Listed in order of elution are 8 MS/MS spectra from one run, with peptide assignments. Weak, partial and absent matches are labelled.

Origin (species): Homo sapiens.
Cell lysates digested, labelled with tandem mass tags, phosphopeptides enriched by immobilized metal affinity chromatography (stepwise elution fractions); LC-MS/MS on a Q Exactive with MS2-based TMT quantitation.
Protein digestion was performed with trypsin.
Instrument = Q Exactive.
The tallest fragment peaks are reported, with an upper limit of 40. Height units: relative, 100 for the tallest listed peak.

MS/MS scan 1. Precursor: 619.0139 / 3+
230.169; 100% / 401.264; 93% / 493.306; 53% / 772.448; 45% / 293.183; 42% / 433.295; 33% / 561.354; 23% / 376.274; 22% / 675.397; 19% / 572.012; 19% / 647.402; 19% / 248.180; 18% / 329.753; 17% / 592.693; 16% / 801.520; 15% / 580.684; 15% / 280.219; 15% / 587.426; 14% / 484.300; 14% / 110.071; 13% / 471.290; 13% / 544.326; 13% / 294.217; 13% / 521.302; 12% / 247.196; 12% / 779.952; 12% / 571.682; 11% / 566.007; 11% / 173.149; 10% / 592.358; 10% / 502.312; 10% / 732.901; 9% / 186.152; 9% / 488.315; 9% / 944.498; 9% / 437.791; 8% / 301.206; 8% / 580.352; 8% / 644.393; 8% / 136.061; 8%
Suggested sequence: (tmt)-K(tmt)VDTT(ph)PNQGK(tmt)
Match confidence: 0.80
Next best: (tmt)-K(tmt)VDT(ph)TPNQGK(tmt) (0.20)
Peak annotations (top candidate):
230.169; 100% (whole tag) / 401.264; 93% (b3^2+) / 493.306; 53% (b5-98^2+) / 772.448; 45% (y5) / 293.183; 42% (n/a) / 433.295; 33% (y2) / 561.354; 23% (y3) / 376.274; 22% (y1) / 675.397; 19% (y4) / 572.012; 19% (n/a) / 647.402; 19% (n/a) / 248.180; 18% (n/a) / 329.753; 17% (n/a) / 592.693; 16% (n/a) / 801.520; 15% (b3) / 580.684; 15% (n/a) / 280.219; 15% (n/a) / 587.426; 14% (b1) / 484.300; 14% (n/a) / 110.071; 13% (n/a) / 471.290; 13% (n/a) / 544.326; 13% (y3-17) / 294.217; 13% (b1^2+) / 521.302; 12% (n/a) / 247.196; 12% (n/a) / 779.952; 12% (n/a) / 571.682; 11% (n/a) / 566.007; 11% (n/a) / 173.149; 10% (n/a) / 592.358; 10% (n/a) / 502.312; 10% (n/a) / 732.901; 9% (n/a) / 186.152; 9% (n/a) / 488.315; 9% (n/a) / 944.498; 9% (n/a) / 437.791; 8% (n/a) / 301.206; 8% (n/a) / 580.352; 8% (n/a) / 644.393; 8% (n/a) / 136.061; 8% (n/a)

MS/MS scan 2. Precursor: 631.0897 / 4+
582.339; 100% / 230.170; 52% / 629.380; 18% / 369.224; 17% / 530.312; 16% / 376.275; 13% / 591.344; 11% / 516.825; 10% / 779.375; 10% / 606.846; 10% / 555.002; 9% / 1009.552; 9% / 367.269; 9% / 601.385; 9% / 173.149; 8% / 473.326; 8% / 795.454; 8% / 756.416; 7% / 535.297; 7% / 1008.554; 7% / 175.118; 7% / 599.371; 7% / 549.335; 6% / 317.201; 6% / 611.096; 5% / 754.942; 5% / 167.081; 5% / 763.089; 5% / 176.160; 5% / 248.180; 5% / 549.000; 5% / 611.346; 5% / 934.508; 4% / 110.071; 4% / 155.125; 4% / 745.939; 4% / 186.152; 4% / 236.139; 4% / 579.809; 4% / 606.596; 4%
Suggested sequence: (tmt)-SYSPDGK(tmt)ES(ph)PSDK(tmt)K(tmt)
Match confidence: 0.75
Next best: (tmt)-SYS(ph)PDGK(tmt)ESPSDK(tmt)K(tmt) (0.05); (tmt)-SY(ph)SPDGK(tmt)ESPSDK(tmt)K(tmt) (0.05); none of these (0.15)
Peak annotations (top candidate):
582.339; 100% (n/a) / 230.170; 52% (whole tag) / 629.380; 18% (n/a) / 369.224; 17% (n/a) / 530.312; 16% (n/a) / 376.275; 13% (y1) / 591.344; 11% (n/a) / 516.825; 10% (y5^2+) / 779.375; 10% (b5) / 606.846; 10% (precursor-98^4+ isotope) / 555.002; 9% (n/a) / 1009.552; 9% (n/a) / 367.269; 9% (y2^2+) / 601.385; 9% (n/a) / 173.149; 8% (n/a) / 473.326; 8% (n/a) / 795.454; 8% (n/a) / 756.416; 7% (n/a) / 535.297; 7% (n/a) / 1008.554; 7% (n/a) / 175.118; 7% (n/a) / 599.371; 7% (n/a) / 549.335; 6% (n/a) / 317.201; 6% (b1) / 611.096; 5% (n/a) / 754.942; 5% (n/a) / 167.081; 5% (n/a) / 763.089; 5% (n/a) / 176.160; 5% (n/a) / 248.180; 5% (n/a) / 549.000; 5% (n/a) / 611.346; 5% (n/a) / 934.508; 4% (n/a) / 110.071; 4% (n/a) / 155.125; 4% (n/a) / 745.939; 4% (n/a) / 186.152; 4% (n/a) / 236.139; 4% (n/a) / 579.809; 4% (n/a) / 606.596; 4% (precursor-98^4+)

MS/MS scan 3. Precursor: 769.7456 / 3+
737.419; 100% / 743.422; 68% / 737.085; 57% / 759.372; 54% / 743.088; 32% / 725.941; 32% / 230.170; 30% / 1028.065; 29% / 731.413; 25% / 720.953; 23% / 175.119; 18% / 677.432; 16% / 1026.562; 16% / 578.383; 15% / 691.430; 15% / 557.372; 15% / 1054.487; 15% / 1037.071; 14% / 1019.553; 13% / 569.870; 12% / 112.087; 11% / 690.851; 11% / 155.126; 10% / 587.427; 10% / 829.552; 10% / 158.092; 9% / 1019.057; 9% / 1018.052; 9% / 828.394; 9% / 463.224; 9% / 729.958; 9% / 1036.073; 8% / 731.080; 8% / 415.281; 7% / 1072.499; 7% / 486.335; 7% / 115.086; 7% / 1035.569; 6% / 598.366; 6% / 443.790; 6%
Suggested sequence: (tmt)-K(tmt)LEGIRPES(ph)PAQGSGSR
Match confidence: 0.99
Calculated mass: 2306.2150 Da
Peak annotations:
737.419; 100% (precursor-98^3+ isotope) / 743.422; 68% (n/a) / 737.085; 57% (precursor-98^3+) / 759.372; 54% (y8) / 743.088; 32% (n/a) / 725.941; 32% (b9-98^2+) / 230.170; 30% (whole tag) / 1028.065; 29% (n/a) / 731.413; 25% (n/a) / 720.953; 23% (n/a) / 175.119; 18% (y1) / 677.432; 16% (n/a) / 1026.562; 16% (n/a) / 578.383; 15% (b6^2+) / 691.430; 15% (b8^2+) / 557.372; 15% (n/a) / 1054.487; 15% (y11-98) / 1037.071; 14% (n/a) / 1019.553; 13% (n/a) / 569.870; 12% (b6-17^2+) / 112.087; 11% (Imm-R-17) / 690.851; 11% (y14-98^2+) / 155.126; 10% (n/a) / 587.427; 10% (b1) / 829.552; 10% (b3) / 158.092; 9% (y1-17) / 1019.057; 9% (n/a) / 1018.052; 9% (n/a) / 828.394; 9% (y9-98) / 463.224; 9% (y5) / 729.958; 9% (n/a) / 1036.073; 8% (n/a) / 731.080; 8% (n/a) / 415.281; 7% (b3^2+) / 1072.499; 7% (n/a) / 486.335; 7% (n/a) / 115.086; 7% (n/a) / 1035.569; 6% (n/a) / 598.366; 6% (n/a) / 443.790; 6% (b4^2+)

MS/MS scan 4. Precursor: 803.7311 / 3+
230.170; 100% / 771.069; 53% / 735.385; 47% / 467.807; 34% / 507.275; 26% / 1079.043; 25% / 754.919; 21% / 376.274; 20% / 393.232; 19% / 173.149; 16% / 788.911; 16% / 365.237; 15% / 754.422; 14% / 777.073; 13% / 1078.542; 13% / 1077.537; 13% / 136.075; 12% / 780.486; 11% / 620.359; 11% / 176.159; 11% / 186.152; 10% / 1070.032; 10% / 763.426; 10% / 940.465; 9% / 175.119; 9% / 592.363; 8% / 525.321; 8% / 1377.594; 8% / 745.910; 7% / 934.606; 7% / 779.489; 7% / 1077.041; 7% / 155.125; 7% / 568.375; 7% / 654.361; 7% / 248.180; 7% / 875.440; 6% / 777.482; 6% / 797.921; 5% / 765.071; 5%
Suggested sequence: (tmt)-YNLDAS(ph)EEEDSNK(tmt)K(tmt)
Match confidence: 0.99
Calculated mass: 2408.1717 Da
Peak annotations:
230.170; 100% (whole tag) / 771.069; 53% (precursor-98^3+) / 735.385; 47% (b4) / 467.807; 34% (y4^2+) / 507.275; 26% (b2) / 1079.043; 25% (n/a) / 754.919; 21% (n/a) / 376.274; 20% (y1) / 393.232; 19% (b1) / 173.149; 16% (n/a) / 788.911; 16% (y10-98^2+) / 365.237; 15% (a1) / 754.422; 14% (n/a) / 777.073; 13% (n/a) / 1078.542; 13% (n/a) / 1077.537; 13% (n/a) / 136.075; 12% (Imm-Y) / 780.486; 11% (n/a) / 620.359; 11% (b3) / 176.159; 11% (n/a) / 186.152; 10% (n/a) / 1070.032; 10% (n/a) / 763.426; 10% (n/a) / 940.465; 9% (n/a) / 175.119; 9% (n/a) / 592.363; 8% (a3) / 525.321; 8% (y5^2+) / 1377.594; 8% (b10-98) / 745.910; 7% (n/a) / 934.606; 7% (y4) / 779.489; 7% (n/a) / 1077.041; 7% (n/a) / 155.125; 7% (n/a) / 568.375; 7% (n/a) / 654.361; 7% (y7^2+) / 248.180; 7% (n/a) / 875.440; 6% (b6-98) / 777.482; 6% (n/a) / 797.921; 5% (n/a) / 765.071; 5% (n/a)

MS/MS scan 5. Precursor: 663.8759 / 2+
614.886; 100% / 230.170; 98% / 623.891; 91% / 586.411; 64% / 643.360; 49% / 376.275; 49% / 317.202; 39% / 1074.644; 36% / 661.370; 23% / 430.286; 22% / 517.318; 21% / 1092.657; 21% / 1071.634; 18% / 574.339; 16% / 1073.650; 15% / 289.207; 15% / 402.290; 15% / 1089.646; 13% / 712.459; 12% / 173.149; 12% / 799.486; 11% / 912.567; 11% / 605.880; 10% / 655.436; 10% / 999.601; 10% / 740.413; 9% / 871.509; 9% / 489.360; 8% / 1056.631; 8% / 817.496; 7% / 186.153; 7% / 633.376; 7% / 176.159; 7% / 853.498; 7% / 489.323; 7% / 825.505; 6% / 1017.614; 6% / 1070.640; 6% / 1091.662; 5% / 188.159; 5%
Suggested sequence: (tmt)-SLSGS(ph)PLK(tmt)
Match confidence: 0.99
Calculated mass: 1325.7362 Da
Peak annotations:
614.886; 100% (precursor-98^2+) / 230.170; 98% (whole tag) / 623.891; 91% (n/a) / 586.411; 64% (y3) / 643.360; 49% (b5-98) / 376.275; 49% (y1) / 317.202; 39% (b1) / 1074.644; 36% (n/a) / 661.370; 23% (n/a) / 430.286; 22% (b2) / 517.318; 21% (b3) / 1092.657; 21% (n/a) / 1071.634; 18% (n/a) / 574.339; 16% (b4) / 1073.650; 15% (n/a) / 289.207; 15% (a1) / 402.290; 15% (a2) / 1089.646; 13% (n/a) / 712.459; 12% (y5-98) / 173.149; 12% (n/a) / 799.486; 11% (y6-98) / 912.567; 11% (y7-98) / 605.880; 10% (n/a) / 655.436; 10% (y4-98) / 999.601; 10% (n/a) / 740.413; 9% (b6-98) / 871.509; 9% (n/a) / 489.360; 8% (y2) / 1056.631; 8% (n/a) / 817.496; 7% (n/a) / 186.153; 7% (n/a) / 633.376; 7% (n/a) / 176.159; 7% (n/a) / 853.498; 7% (b7-98) / 489.323; 7% (a3) / 825.505; 6% (n/a) / 1017.614; 6% (n/a) / 1070.640; 6% (n/a) / 1091.662; 5% (n/a) / 188.159; 5% (n/a)

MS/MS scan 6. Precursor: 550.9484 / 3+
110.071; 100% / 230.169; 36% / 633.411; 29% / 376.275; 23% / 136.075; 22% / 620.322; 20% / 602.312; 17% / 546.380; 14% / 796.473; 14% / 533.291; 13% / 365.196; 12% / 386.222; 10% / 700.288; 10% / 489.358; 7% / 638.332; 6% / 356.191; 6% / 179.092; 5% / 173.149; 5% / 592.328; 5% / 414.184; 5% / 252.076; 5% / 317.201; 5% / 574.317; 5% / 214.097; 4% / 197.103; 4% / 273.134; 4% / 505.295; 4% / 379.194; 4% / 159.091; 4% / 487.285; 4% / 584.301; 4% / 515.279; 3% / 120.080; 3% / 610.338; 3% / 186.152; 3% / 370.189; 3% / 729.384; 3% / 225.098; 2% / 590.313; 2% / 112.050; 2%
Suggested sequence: (tmt)-SS(ph)FSHYSGLK(tmt)
Match confidence: 0.95
Calculated mass: 1649.8220 Da
Peak annotations:
110.071; 100% (Imm-H) / 230.169; 36% (whole tag) / 633.411; 29% (y4) / 376.275; 23% (y1) / 136.075; 22% (Imm-Y) / 620.322; 20% (b4-98) / 602.312; 17% (n/a) / 546.380; 14% (y3) / 796.473; 14% (y5) / 533.291; 13% (b3-98) / 365.196; 12% (n/a) / 386.222; 10% (b2-98) / 700.288; 10% (b4-18) / 489.358; 7% (y2) / 638.332; 6% (n/a) / 356.191; 6% (n/a) / 179.092; 5% (n/a) / 173.149; 5% (n/a) / 592.328; 5% (n/a) / 414.184; 5% (n/a) / 252.076; 5% (n/a) / 317.201; 5% (b1) / 574.317; 5% (n/a) / 214.097; 4% (n/a) / 197.103; 4% (int. SH-28) / 273.134; 4% (n/a) / 505.295; 4% (n/a) / 379.194; 4% (b5-98^2+) / 159.091; 4% (n/a) / 487.285; 4% (n/a) / 584.301; 4% (n/a) / 515.279; 3% (n/a) / 120.080; 3% (Imm-F) / 610.338; 3% (n/a) / 186.152; 3% (n/a) / 370.189; 3% (n/a) / 729.384; 3% (n/a) / 225.098; 2% (int. SH) / 590.313; 2% (n/a) / 112.050; 2% (n/a)

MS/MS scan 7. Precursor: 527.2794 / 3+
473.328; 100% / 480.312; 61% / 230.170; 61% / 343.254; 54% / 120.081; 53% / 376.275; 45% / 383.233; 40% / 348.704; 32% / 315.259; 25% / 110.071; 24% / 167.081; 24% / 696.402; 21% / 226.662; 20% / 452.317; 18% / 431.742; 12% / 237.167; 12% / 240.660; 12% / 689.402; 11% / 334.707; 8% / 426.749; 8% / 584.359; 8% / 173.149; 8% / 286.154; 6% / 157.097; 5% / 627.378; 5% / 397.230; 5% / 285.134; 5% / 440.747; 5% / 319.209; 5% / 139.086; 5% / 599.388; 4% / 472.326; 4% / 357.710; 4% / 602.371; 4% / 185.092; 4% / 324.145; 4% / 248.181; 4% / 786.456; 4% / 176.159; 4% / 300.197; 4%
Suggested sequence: (tmt)-IHFS(ph)PSEPK(tmt)
Match confidence: 0.99
Calculated mass: 1578.8213 Da
Peak annotations:
473.328; 100% (y2) / 480.312; 61% (b2) / 230.170; 61% (whole tag) / 343.254; 54% (b1) / 120.081; 53% (Imm-F) / 376.275; 45% (y1) / 383.233; 40% (n/a) / 348.704; 32% (b4-98^2+) / 315.259; 25% (a1) / 110.071; 24% (Imm-H) / 167.081; 24% (int. PS-18) / 696.402; 21% (b4-98) / 226.662; 20% (n/a) / 452.317; 18% (a2) / 431.742; 12% (n/a) / 237.167; 12% (y2^2+) / 240.660; 12% (b2^2+) / 689.402; 11% (y4) / 334.707; 8% (n/a) / 426.749; 8% (n/a) / 584.359; 8% (y3-18) / 173.149; 8% (n/a) / 286.154; 6% (n/a) / 157.097; 5% (int. PS-28) / 627.378; 5% (b3) / 397.230; 5% (b5-98^2+) / 285.134; 5% (int. HF) / 440.747; 5% (b6-98^2+) / 319.209; 5% (n/a) / 139.086; 5% (n/a) / 599.388; 4% (a3) / 472.326; 4% (n/a) / 357.710; 4% (n/a) / 602.371; 4% (y3) / 185.092; 4% (int. PS) / 324.145; 4% (n/a) / 248.181; 4% (n/a) / 786.456; 4% (y5) / 176.159; 4% (n/a) / 300.197; 4% (n/a)

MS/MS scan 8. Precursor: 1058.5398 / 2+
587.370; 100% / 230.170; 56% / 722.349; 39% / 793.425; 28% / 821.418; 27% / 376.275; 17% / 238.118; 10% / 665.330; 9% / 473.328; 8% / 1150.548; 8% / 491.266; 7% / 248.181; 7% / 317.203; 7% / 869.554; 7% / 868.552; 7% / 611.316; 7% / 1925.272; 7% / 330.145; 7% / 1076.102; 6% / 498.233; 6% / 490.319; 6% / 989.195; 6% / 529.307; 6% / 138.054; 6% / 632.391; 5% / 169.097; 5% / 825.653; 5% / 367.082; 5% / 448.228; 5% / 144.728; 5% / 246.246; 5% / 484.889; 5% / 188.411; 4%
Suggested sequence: (tmt)-SSSSSGVPYS(ph)PAIPNK(tmt)
Match confidence: 0.95
Calculated mass: 2115.0655 Da
Peak annotations:
587.370; 100% (y3) / 230.170; 56% (whole tag) / 722.349; 39% (b6) / 793.425; 28% (a7) / 821.418; 27% (b7) / 376.275; 17% (y1) / 238.118; 10% (n/a) / 665.330; 9% (b5) / 473.328; 8% (n/a) / 1150.548; 8% (b10-98) / 491.266; 7% (b3) / 248.181; 7% (n/a) / 317.203; 7% (b1) / 869.554; 7% (y6 isotope) / 868.552; 7% (y6) / 611.316; 7% (n/a) / 1925.272; 7% (n/a) / 330.145; 7% (n/a) / 1076.102; 6% (n/a) / 498.233; 6% (n/a) / 490.319; 6% (y2) / 989.195; 6% (n/a) / 529.307; 6% (n/a) / 138.054; 6% (n/a) / 632.391; 5% (n/a) / 169.097; 5% (int. PA) / 825.653; 5% (n/a) / 367.082; 5% (n/a) / 448.228; 5% (n/a) / 144.728; 5% (n/a) / 246.246; 5% (n/a) / 484.889; 5% (n/a) / 188.411; 4% (n/a)